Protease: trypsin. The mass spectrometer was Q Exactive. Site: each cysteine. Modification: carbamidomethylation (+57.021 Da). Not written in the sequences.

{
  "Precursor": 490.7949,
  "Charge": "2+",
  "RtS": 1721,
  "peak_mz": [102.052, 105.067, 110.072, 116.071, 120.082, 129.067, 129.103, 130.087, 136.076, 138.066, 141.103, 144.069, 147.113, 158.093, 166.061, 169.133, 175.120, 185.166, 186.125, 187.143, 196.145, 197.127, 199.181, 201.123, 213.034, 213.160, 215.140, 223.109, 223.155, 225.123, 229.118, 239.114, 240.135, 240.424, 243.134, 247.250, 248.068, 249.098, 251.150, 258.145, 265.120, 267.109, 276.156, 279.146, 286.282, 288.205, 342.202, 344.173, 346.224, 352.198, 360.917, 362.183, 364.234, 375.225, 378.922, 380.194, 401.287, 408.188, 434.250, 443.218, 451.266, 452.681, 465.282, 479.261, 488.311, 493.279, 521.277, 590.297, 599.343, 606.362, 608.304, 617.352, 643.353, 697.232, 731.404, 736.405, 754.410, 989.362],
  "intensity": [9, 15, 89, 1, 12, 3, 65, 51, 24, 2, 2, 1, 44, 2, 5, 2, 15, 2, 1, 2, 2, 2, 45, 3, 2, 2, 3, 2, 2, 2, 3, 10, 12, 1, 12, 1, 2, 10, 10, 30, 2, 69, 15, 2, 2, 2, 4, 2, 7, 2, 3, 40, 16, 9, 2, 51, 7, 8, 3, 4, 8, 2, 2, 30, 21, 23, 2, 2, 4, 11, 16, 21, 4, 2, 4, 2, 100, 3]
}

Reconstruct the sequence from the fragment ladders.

Precursor neutral mass is 979.575 Da (m/z 490.7949, charge state 2+).

y ions, from the C-terminus, starting at water plus a proton (19.018):
y1 147.113: +128.095 = K
y2 276.156: +129.043 = E
y3 375.225: +99.069 = V
y4 488.311: +113.086 = L/I
y5 617.352: +129.041 = E
y6 754.410: +137.058 = H
Subtracting the last y ion from MH+: 226.17 = a gap consistent with L/I + L/I

b series, read from the N-terminus, starting from a proton (1.007):
b(n) 364.234: +363.227 = residues left unassigned
b(n) 493.279: +129.045 = E
b(n) 606.362: +113.083 = L/I
MH+ less water exceeds the last b ion by 356.21, corresponding to residues left unassigned

These singly charged ions give only part of the sequence: <226.17>HELVEK. Mass does not tell L from I, so L stands for either.

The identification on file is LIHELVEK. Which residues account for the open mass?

- LI: calculated 226.168, observed 226.17
Its calculated mass is 979.570 Da, and the precursor gives 979.575.

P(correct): 0.99
Labelled peaks:
- 147.113: y1
- 276.156: y2
- 375.225: y3
- 488.311: y4
- 617.352: y5
- 754.410: y6
- 434.250: y7++
- 364.234: b3
- 493.279: b4
- 606.362: b5
- 129.103: y1-H2O
- 130.087: y1-NH3
- 258.145: y2-H2O
- 599.343: y5-H2O
- 736.405: y6-H2O
- 346.224: b3-H2O
- 199.181: a2
- 465.282: a4
- 185.166: internal LV-CO
- 201.123: internal VE-CO
- 213.160: internal LV
- 215.140: internal EL-CO
- 223.155: internal IH-CO
- 225.123: internal EL-H2O
- 229.118: internal VE
- 239.114: internal HE-CO
- 243.134: internal EL
- 249.098: internal HE-H2O
- 251.150: internal IH
- 267.109: internal HE
- 342.202: internal ELV
- 362.183: internal IHE-H2O
- 380.194: internal IHE
- 479.261: internal HELV
- 110.072: immonium H